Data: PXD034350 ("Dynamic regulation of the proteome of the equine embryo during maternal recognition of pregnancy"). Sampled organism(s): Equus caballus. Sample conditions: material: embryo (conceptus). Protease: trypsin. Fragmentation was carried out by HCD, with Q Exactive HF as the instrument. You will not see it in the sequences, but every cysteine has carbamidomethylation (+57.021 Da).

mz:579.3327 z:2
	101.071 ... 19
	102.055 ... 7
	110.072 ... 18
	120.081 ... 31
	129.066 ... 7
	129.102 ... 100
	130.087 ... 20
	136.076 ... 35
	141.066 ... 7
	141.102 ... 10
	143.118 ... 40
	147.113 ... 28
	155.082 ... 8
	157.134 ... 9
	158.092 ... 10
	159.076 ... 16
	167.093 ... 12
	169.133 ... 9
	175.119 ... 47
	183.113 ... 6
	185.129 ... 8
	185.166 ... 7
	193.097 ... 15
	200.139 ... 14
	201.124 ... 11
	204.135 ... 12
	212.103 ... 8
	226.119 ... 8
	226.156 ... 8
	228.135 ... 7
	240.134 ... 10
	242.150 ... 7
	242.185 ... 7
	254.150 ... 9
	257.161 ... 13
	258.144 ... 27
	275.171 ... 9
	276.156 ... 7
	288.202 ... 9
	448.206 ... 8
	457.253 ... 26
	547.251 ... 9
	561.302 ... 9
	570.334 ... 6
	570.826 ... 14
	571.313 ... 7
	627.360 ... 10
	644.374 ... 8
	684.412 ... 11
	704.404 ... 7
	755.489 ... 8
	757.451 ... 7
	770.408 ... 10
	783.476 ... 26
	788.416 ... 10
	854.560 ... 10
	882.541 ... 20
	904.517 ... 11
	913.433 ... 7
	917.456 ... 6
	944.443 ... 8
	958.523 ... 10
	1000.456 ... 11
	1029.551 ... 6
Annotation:
- y1, 147.113
- y2, 276.156
- y4, 448.206
- y7, 788.416
- y9, 958.523
- y10, 1029.551
- b2, 200.139
- y1-H2O, 129.102
- y1-NH3, 130.087
- y2-H2O, 258.144
- y7-H2O, 770.408
- b2-NH3, 183.113
- b3-NH3, 254.150
- imm E, 102.055
Top hit: KAAVNLLGDEK, very strong
Modified residues: none; Mass error: +4.9 ppm; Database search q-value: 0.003; Organism: Equus caballus